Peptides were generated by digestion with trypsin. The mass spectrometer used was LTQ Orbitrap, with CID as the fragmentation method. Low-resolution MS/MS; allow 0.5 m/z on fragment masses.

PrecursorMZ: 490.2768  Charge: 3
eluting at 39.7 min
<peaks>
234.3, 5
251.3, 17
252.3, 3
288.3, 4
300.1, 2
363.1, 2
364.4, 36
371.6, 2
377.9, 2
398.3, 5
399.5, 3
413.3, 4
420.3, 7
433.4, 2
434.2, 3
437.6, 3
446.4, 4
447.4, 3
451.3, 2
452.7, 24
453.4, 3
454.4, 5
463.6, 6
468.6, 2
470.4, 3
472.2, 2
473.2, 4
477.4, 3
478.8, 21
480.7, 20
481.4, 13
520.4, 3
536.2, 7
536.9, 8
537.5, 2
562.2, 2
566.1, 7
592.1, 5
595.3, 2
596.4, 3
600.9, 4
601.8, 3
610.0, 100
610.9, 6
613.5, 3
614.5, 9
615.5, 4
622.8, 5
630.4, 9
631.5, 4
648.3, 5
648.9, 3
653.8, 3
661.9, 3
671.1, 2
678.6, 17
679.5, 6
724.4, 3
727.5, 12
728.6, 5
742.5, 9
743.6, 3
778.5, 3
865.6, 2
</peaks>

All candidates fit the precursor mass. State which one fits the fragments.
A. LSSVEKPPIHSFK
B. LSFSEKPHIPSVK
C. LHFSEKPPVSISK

LHFSEKPPVSISK, option C.

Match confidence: 99%
Fragment annotation: [(234.3, "y2"), (251.3, "b2"), (364.4, "y7(2+)"), (398.3, "b3"), (452.7, "y12(3+)"), (596.4, "b5-H2O"), (610.0, "y11(2+)"), (614.5, "b5"), (615.5, "b5 isotope"), (630.4, "y6"), (631.5, "y6 isotope"), (678.6, "y12(2+)"), (727.5, "y7"), (728.6, "y7 isotope"), (742.5, "b6"), (743.6, "b6 isotope")]